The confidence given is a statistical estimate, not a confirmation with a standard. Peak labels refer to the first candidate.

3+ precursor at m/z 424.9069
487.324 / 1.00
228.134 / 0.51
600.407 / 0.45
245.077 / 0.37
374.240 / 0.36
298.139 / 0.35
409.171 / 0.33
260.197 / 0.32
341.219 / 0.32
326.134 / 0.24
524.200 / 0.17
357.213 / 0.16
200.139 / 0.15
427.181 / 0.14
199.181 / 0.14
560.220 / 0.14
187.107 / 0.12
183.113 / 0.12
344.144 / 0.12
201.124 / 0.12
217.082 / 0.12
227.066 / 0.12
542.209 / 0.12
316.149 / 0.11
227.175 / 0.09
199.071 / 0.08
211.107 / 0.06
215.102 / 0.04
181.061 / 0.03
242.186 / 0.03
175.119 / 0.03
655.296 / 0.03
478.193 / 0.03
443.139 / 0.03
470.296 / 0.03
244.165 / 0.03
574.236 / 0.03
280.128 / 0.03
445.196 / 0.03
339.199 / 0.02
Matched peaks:
260.197 → y2
374.240 → y3
487.324 → y4
244.165 → y4++
600.407 → y5
245.077 → b2
344.144 → b3
445.196 → b4
560.220 → b5
242.186 → y2-H2O
357.213 → y3-NH3
470.296 → y4-NH3
227.066 → b2-H2O
326.134 → b3-H2O
427.181 → b4-H2O
542.209 → b5-H2O
655.296 → b6-H2O
217.082 → a2
316.149 → a3
183.113 → internal VT-H2O
187.107 → internal DV-CO
199.181 → internal II-CO
200.139 → internal LN-CO
201.124 → internal VT
215.102 → internal DV
227.175 → internal II
228.134 → internal LN
341.219 → internal ILN
Potential peptides: {"EDVTDIILNLK": 0.99}
Precursor error: +1.2 ppm
Matched intensity: 82%
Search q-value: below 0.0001
Protein match: DNA-directed RNA polymerase subunit alpha (rpoA, Q5LW32)
Residues: 79-89
Species: Ruegeria pomeroyi
Order not shown by the fragments: E1-D2, L10-K11

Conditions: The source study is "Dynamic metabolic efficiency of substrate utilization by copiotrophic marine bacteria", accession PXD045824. The study covers Alteromonas macleodii and Ruegeria pomeroyi DSS-3. Conditions of this sample: strain: DSS-3; material: cells; medium: acetate. Digestion protease: trypsin. Instrument | Orbitrap Fusion.